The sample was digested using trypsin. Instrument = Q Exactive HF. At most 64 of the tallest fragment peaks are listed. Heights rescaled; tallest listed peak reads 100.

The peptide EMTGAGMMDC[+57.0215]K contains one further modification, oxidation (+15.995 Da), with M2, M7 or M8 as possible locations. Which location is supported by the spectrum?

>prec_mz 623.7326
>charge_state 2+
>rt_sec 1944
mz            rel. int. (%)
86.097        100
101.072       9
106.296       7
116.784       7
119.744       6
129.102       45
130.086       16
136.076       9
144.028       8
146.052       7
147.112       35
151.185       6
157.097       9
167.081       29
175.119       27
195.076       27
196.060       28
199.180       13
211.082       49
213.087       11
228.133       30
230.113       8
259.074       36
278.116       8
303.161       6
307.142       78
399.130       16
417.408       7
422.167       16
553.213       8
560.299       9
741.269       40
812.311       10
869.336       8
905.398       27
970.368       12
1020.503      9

The assignment to M2 agrees with y6 at 741.269, y7 at 812.311 and y9 at 970.368, while the assignment to M7 does not. When tested against y6 at 741.269, y7 at 812.311 and y9 at 970.368, the placement at M2 holds and the placement at M8 does not. The site of modification is M2; the peptide is EM[+15.9949]TGAGMMDC[+57.0215]K.

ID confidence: 99%
Peak identities: y1-H2O = 129.102; y1-NH3 = 130.086; y1 = 147.112; b2-CH4SO = 213.087; internal TGA = 230.113; b2-H2O = 259.074; y2 = 307.142; y3 = 422.167; y4 = 553.213; y6 = 741.269; y7 = 812.311; y8 = 869.336; y9 = 970.368